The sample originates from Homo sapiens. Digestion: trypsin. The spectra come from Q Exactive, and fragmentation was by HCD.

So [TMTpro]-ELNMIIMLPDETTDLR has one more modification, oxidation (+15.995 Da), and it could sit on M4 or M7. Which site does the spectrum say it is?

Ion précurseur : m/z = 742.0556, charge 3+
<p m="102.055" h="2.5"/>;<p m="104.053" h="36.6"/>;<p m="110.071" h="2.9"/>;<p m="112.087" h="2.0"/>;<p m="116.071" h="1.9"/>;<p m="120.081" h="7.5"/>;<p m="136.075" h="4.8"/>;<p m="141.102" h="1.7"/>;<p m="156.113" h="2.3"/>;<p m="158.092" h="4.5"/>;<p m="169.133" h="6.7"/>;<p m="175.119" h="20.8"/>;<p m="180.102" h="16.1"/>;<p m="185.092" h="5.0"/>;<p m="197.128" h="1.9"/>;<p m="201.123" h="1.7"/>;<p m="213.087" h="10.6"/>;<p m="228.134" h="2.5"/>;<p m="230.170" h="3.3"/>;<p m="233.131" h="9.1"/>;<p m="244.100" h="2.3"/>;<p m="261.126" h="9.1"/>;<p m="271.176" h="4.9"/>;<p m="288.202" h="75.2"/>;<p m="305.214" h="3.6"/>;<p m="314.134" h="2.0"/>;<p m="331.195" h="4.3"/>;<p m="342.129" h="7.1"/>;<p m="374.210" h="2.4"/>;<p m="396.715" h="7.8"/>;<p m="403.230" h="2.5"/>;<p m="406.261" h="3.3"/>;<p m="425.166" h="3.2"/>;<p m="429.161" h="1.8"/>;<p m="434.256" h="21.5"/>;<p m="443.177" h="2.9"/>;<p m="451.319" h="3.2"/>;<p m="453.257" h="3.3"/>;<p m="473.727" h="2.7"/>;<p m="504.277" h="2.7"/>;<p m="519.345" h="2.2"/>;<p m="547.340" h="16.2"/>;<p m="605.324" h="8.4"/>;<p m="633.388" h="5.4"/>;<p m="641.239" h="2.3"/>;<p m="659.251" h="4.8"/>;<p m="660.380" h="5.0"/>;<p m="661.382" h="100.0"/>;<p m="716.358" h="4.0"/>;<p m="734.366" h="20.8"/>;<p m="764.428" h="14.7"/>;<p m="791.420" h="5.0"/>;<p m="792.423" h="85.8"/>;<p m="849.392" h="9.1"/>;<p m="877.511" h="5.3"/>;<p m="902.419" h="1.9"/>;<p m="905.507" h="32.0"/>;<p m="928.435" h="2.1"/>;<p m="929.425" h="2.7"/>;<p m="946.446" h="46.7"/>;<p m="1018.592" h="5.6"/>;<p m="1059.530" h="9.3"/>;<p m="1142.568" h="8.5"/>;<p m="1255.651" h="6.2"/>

Answer: M7 ([TMTpro]-ELNMIIM[Oxidation]LPDETTDLR). Putting the modification on M7 matches b4+ at 792.423, b5+ at 905.507 and b6+ at 1018.592; putting it on M4 does not.

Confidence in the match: 0.99
Fragment annotation:
175.119 y1+
288.202 y2+
403.230 y3+
504.277 y4+
605.324 y5+
734.366 y6+
849.392 y7+
946.446 y8+
473.727 y8++
1059.530 y9+
434.256 b1+
547.340 b2+
661.382 b3+
792.423 b4+
905.507 b5+
1018.592 b6+
158.092 y1-NH3+
271.176 y2-NH3+
716.358 y6-H2O+
928.435 y8-H2O+
929.425 y8-NH3+
1142.568 y10-CH4SO+
1255.651 y11-CH4SO+
406.261 a1+
519.345 a2+
633.388 a3+
764.428 a4+
877.511 a5+
185.092 int PD-CO
213.087 int PD
228.134 int LN
233.131 int IM[Oxidation]-CO
261.126 int IM[Oxidation]
342.129 int PDE
374.210 int IIM[Oxidation]
443.177 int PDET
659.251 int PDETTD
102.055 immonium E
104.053 immonium M
112.087 immonium R-NH3
305.214 intact tag